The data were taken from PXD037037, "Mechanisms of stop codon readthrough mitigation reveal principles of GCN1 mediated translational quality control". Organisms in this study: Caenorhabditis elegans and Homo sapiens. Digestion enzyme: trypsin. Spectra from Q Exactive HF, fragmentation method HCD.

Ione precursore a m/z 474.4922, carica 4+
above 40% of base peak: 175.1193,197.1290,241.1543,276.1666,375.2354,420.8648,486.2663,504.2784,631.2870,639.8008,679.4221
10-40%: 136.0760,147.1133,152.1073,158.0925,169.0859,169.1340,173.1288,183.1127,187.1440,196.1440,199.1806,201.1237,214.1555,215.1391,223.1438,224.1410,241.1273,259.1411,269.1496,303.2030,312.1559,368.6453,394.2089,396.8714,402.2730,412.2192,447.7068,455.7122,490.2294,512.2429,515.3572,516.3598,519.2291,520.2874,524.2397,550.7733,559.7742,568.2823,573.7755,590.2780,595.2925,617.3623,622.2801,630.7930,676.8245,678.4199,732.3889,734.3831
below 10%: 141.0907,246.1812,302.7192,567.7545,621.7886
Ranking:
1) QITSISIEPGVDIEVTR + a potassium ion in place of a proton (+37.956 Da) (site open) (uncertain)
Neutral mass: 1893.940 Da
Ion assignments: y1 +R = 175.1193 | y2 +T = 276.1666 | y3 +V = 375.2354 | y4 +E = 504.2784 | y5 +I = 617.3623 | y6 +D = 732.3889 | y12^2 = 676.8245 | y1-17 = 158.0925 | y2-17 = 259.1411 | y4-18 = 486.2663 | b2-18 = 224.1410 | b4-18 = 412.2192 | a2 = 214.1555